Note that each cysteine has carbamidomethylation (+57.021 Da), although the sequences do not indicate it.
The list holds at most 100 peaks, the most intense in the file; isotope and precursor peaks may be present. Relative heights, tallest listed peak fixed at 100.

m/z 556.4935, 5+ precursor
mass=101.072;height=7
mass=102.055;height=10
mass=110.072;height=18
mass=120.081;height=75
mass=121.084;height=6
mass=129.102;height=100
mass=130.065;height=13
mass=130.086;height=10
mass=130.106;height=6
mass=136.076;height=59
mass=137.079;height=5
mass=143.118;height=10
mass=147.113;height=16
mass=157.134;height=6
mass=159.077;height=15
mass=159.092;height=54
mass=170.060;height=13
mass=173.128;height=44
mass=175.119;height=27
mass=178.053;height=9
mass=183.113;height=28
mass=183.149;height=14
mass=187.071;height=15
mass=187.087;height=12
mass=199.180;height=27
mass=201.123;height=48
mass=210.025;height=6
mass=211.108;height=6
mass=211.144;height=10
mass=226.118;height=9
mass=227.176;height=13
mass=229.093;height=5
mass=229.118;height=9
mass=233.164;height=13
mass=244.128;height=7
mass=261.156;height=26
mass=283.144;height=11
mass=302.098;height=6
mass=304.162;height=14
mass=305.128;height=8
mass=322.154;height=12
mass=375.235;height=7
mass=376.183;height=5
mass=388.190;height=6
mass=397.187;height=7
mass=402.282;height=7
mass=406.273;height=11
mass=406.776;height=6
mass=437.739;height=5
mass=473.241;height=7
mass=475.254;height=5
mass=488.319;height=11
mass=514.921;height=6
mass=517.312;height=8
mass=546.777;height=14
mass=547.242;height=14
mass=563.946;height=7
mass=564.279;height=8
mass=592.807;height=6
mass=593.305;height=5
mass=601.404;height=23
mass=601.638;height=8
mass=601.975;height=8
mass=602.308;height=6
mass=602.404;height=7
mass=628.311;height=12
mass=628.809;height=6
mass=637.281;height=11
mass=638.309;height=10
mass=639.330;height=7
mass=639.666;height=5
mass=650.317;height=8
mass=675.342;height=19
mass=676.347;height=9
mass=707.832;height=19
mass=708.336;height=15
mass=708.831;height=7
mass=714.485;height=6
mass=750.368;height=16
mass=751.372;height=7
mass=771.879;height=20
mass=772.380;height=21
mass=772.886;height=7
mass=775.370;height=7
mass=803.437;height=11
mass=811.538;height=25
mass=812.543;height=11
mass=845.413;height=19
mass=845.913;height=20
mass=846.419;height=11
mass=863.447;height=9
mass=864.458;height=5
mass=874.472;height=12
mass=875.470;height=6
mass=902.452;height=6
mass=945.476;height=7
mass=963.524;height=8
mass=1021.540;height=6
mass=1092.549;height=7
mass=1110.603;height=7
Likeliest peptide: YKETDLLILFKDDYFAKKNEER
ID confidence: very high
Modifications: none
Precursor error: +1.3 ppm
Bonds covered: 17 of 21
From protein: Lupus La protein (SSB, P05455)
Protein positions: 175-196
Protein's organism: Homo sapiens
Stretches of unproven order: Y1-E3, T4-D5, N19-E20
Annotated peaks: imm(E) at 102.055; imm(F) at 120.081; imm(F) iso1 at 121.084; imm(Y) at 136.076; imm(Y) iso1 at 137.079; y1 at 175.119; b3^2 at 211.108; y2 at 304.162; y7^2 at 437.739; y12^3 at 514.921; y4 at 547.242; y13^3 at 563.946; y13^3 iso1 at 564.279; y9^2 at 592.807; y9^2 iso1 at 593.305; y14^3 at 601.638; y14^3 iso1 at 601.975; y14^3 iso2 at 602.308; b5 at 637.281; y15^3 at 639.330; y15^3 iso1 at 639.666; y10^2 at 650.317; y5 at 675.342; y5 iso1 at 676.347; y11^2 at 707.832; y11^2 iso1 at 708.336; y11^2 iso2 at 708.831; b6 at 750.368; b6 iso1 at 751.372; y12^2 at 771.879; y12^2 iso1 at 772.380; y12^2 iso2 at 772.886; y6 at 803.437; y13^2 at 845.413; y13^2 iso1 at 845.913; y13^2 iso2 at 846.419; b7 at 863.447; y7 at 874.472; y7 iso1 at 875.470; y8 at 1021.540

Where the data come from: Sample source (organism): Homo sapiens. Experimental condition: material: peripheral blood mononuclear cells; treatment: inflammatory stimulation; extract: cytoplasmic protein fraction; method: Q Exactive, shotgun LC-MS/MS. Protein digestion was performed with trypsin. Fragmentation mode: HCD.